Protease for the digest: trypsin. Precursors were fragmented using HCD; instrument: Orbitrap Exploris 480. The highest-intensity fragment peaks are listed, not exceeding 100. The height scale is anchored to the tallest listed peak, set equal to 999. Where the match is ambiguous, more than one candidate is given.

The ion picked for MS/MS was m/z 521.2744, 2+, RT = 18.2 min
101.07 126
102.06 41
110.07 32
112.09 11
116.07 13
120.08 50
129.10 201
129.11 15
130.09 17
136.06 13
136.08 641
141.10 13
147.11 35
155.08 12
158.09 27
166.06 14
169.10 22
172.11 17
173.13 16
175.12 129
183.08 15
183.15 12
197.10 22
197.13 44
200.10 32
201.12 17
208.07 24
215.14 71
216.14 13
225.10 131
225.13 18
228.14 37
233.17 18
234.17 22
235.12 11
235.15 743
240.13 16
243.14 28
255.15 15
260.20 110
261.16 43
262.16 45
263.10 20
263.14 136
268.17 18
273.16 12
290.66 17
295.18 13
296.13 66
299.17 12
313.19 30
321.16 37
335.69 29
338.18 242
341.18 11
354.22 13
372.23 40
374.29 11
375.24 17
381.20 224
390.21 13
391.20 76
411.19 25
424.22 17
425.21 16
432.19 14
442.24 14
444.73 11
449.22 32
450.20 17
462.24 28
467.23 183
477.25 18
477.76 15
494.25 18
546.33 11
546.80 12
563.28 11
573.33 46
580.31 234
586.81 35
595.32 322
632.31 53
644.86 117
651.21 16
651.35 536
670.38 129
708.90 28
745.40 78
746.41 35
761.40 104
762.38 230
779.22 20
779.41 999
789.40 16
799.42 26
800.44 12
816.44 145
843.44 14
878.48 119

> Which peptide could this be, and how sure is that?
YVQAIEYR, 0.99

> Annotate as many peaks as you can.
ion	m/z
y1 +R	175.12
y2 +Y	338.18
y3 +E	467.23
y4 +I	580.31
y4²⁺	290.66
y5 +A	651.35
y6 +Q	779.41
y6²⁺	390.21
y7 +V	878.48
b2 +YV	263.14
b3 +Q	391.20
b4 +A	462.24
y1-NH3	158.09
y2-NH3	321.16
y3-H2O	449.22
y3-NH3	450.20
y4-NH3	563.28
y6-H2O	761.40
y6-NH3	762.38
y6-H2O²⁺	381.20
a2	235.15
internal QA-CO	172.11
internal QA	200.10
internal IE-CO	215.14
internal IE-H2O	225.13
internal VQ	228.14
internal IE	243.14
internal VQA	299.17
internal QAI	313.19
imm Q	101.07
imm E	102.06
imm R-NH3	112.09
imm R	129.11
imm Y	136.08

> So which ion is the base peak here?
Peak m/z 779.41 -> y6: the last 6 residues (QAIEYR), charge 1+.

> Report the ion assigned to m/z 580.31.
The peak at m/z 580.31 belongs to y4, i.e. the last 4 residues (IEYR), charge 1+.

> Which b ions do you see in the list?
b2, b3 and b4.